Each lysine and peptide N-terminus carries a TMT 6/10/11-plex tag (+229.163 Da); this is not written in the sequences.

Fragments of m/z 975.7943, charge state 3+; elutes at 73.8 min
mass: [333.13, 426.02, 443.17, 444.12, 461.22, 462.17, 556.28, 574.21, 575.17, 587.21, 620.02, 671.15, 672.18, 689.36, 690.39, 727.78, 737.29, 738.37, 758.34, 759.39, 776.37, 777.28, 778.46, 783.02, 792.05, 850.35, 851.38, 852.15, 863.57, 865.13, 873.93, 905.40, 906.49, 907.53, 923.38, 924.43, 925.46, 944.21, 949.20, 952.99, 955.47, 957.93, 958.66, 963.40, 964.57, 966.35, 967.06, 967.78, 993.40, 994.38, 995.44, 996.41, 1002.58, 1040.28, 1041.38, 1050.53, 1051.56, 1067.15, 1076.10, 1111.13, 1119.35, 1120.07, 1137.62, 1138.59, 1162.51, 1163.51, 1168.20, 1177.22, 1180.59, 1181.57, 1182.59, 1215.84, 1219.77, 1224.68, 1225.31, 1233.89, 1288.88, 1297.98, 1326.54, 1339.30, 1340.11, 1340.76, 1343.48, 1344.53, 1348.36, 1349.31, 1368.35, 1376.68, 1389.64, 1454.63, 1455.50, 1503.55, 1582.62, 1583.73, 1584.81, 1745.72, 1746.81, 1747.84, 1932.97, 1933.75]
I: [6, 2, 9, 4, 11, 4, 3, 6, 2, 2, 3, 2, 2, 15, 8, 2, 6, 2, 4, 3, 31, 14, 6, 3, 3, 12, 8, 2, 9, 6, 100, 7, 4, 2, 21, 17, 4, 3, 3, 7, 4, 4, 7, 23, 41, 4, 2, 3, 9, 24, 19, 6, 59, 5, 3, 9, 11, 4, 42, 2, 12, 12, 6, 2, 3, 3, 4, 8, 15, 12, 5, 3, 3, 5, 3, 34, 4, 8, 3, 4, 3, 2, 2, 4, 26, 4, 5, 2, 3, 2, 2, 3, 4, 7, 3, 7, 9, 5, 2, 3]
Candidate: ATGDYLLSSSDDQYWAFSDIQTGR - 0.99
Modifications: only the fixed ones
Elemental formula: C126[13C]4H190N31[15N]O45
Mass error: -1.9 ppm
Share of listed intensity explained: 39%
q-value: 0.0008
Species: Homo sapiens
Neutral mass: 2924.361 Da
Peak annotations: {"333.13": "y3", "461.22": "y4", "689.36": "y6", "776.37": "y7", "923.38": "y8", "994.38": "y9", "1180.59": "y10", "1233.89": "y21^2", "737.29": "b5", "850.35": "b6", "963.40": "b7", "1050.53": "b8", "1137.62": "b9", "1224.68": "b10", "1454.63": "b12", "1582.62": "b13", "1745.72": "b14", "1119.35": "b18^2", "443.17": "y4-H2O", "758.34": "y7-H2O", "905.40": "y8-H2O", "1162.51": "y10-H2O", "1163.51": "y10-NH3", "1326.54": "y11-NH3", "993.40": "b16-H2O^2 or b16-NH3^2", "690.39": "y6 M+1", "738.37": "b5 M+1", "777.28": "y7 M+1", "995.44": "y9 M+1", "1138.59": "b9 M+1", "1181.57": "y10 M+1", "1455.50": "b12 M+1", "1746.81": "b14 M+1"}

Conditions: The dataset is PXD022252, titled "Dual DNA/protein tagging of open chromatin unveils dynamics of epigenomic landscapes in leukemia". The sample material stems from Homo sapiens. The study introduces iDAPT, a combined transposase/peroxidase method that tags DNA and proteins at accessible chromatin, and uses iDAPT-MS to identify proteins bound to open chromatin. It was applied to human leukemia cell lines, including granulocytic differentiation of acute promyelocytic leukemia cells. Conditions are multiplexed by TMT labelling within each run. Experimental condition: material: nuclear lysate; extract: streptavidin enrichment of biotin-tagged chromatin proteins. Proteins were subjected to digestion with trypsin. Setup: LTQ Orbitrap, CID. MS2 resolution: low (0.5 m/z tolerance).